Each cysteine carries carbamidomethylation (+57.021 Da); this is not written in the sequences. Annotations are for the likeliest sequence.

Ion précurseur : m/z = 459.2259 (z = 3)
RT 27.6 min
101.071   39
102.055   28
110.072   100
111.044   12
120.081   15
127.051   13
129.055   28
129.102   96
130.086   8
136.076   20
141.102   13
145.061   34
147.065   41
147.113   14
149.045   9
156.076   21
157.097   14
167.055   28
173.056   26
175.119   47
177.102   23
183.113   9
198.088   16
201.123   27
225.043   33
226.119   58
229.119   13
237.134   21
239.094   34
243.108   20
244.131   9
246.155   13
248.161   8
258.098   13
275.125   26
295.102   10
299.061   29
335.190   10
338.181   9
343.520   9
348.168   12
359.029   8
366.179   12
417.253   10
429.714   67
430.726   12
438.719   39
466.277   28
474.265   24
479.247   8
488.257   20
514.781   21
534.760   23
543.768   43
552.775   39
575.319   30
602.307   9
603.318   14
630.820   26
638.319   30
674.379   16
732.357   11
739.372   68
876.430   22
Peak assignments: 175.119 -> y1+ +R, 338.181 -> y2+ +Y, 466.277 -> y3+ +K, 638.319 -> y5+ +GD, 739.372 -> y6+ +T, 876.430 -> y7+ +H, 438.719 -> y7++, 488.257 -> y8++ +V, 552.775 -> y9++ +E, 602.307 -> y10++ +V, 630.820 -> y11++ +G, 173.056 -> b2+ +DG, 429.714 -> y7-H2O++, 479.247 -> y8-H2O++, 543.768 -> y9-H2O++, 145.061 -> a2+, 244.131 -> a3+, 129.102 -> internal GV-CO, 157.097 -> internal GV, 201.123 -> internal VE-CO, 229.119 -> internal VE, 237.134 -> internal VH, 348.168 -> internal EVH-H2O, 366.179 -> internal EVH, 102.055 -> imm(E), 110.072 -> imm(H), 136.076 -> imm(Y)
Sequence: DGVEVHTGDKYR
Match confidence: high, 99%
Mods: none
Calculated monoisotopic mass: 1374.6528 Da
Error: +2.2 ppm
Neutral mass: 1374.656 Da

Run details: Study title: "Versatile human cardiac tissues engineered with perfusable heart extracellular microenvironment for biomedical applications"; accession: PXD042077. Organism(s): Sus scrofa domesticus. Decellularized porcine heart extracellular matrix (HEM) hydrogel, used as a scaffold for engineered human cardiac tissues, was profiled by bottom-up proteomics. The design tests reproducibility across production batches from one donor (A#1–A#3) and across different donor hearts (A, B, C). The sample: material: decellularized heart extracellular matrix hydrogel. Proteolysis was carried out with trypsin. Fragmentation was carried out by HCD, with Q Exactive HF as the instrument.